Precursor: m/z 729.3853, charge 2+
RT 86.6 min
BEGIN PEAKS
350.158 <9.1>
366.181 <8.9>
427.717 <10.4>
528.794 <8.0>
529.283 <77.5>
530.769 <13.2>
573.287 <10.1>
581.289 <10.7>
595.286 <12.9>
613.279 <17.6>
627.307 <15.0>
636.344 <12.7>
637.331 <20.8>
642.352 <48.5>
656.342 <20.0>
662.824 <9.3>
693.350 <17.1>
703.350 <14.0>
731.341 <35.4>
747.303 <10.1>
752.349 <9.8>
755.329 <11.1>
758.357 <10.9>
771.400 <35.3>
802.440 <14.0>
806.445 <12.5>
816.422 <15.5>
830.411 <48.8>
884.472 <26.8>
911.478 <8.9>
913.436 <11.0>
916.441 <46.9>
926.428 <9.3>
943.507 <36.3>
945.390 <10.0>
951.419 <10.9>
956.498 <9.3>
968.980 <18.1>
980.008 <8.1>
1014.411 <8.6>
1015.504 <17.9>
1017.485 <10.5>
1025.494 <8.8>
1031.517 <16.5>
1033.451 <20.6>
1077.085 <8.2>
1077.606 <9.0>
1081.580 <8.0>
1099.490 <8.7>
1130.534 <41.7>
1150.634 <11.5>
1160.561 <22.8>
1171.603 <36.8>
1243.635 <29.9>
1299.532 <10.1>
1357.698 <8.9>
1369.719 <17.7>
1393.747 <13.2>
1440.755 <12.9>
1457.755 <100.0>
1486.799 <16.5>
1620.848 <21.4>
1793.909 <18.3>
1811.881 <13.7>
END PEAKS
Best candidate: LALEM[Oxidation]LELPQER (prob. 99%)
PTMs: oxidation on M5
Monoisotopic mass: 1456.7596 Da
Error: -2.4 ppm
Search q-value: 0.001
Protein match: Liprin-beta-2 (PPFIBP2, Q8ND30)
Measured neutral mass: 1456.756 Da
Stretches of unproven order: L1-A2, P9-R12
Peaks accounted for:
BEGIN PEAKS
350.158 <9.1> [?]
366.181 <8.9> [?]
427.717 <10.4> [?]
528.794 <8.0> [?]
529.283 <77.5> [y_4]
530.769 <13.2> [?]
573.287 <10.1> [?]
581.289 <10.7> [?]
595.286 <12.9> [?]
613.279 <17.6> [?]
627.307 <15.0> [?]
636.344 <12.7> [?]
637.331 <20.8> [y_10²⁺]
642.352 <48.5> [y_5]
656.342 <20.0> [?]
662.824 <9.3> [?]
693.350 <17.1> [?]
703.350 <14.0> [?]
731.341 <35.4> [?]
747.303 <10.1> [?]
752.349 <9.8> [?]
755.329 <11.1> [?]
758.357 <10.9> [?]
771.400 <35.3> [y_6]
802.440 <14.0> [?]
806.445 <12.5> [?]
816.422 <15.5> [b_7]
830.411 <48.8> [?]
884.472 <26.8> [y_7]
911.478 <8.9> [b_8-H2O]
913.436 <11.0> [?]
916.441 <46.9> [?]
926.428 <9.3> [?]
943.507 <36.3> [?]
945.390 <10.0> [?]
951.419 <10.9> [?]
956.498 <9.3> [?]
968.980 <18.1> [?]
980.008 <8.1> [?]
1014.411 <8.6> [?]
1015.504 <17.9> [?]
1017.485 <10.5> [?]
1025.494 <8.8> [?]
1031.517 <16.5> [y_8]
1033.451 <20.6> [?]
1077.085 <8.2> [?]
1077.606 <9.0> [?]
1081.580 <8.0> [?]
1099.490 <8.7> [?]
1130.534 <41.7> [?]
1150.634 <11.5> [?]
1160.561 <22.8> [y_9]
1171.603 <36.8> [?]
1243.635 <29.9> [?]
1299.532 <10.1> [?]
1357.698 <8.9> [?]
1369.719 <17.7> [?]
1393.747 <13.2> [?]
1440.755 <12.9> [?]
1457.755 <100.0> [?]
1486.799 <16.5> [?]
1620.848 <21.4> [?]
1793.909 <18.3> [?]
1811.881 <13.7> [?]
END PEAKS
Probable co-eluting peptide: LHDVEHVLIDVGTGYYVEK (3+), giving 830.411: b_7; 916.441: y_8; 1015.504: y_9; 1130.534: y_10; 1171.603: b_10

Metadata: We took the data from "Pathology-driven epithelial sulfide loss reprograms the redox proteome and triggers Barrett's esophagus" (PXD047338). The sample analysed here came from Homo sapiens. Proteins were cut into peptides with trypsin. Instrument: timsTOF Pro 2.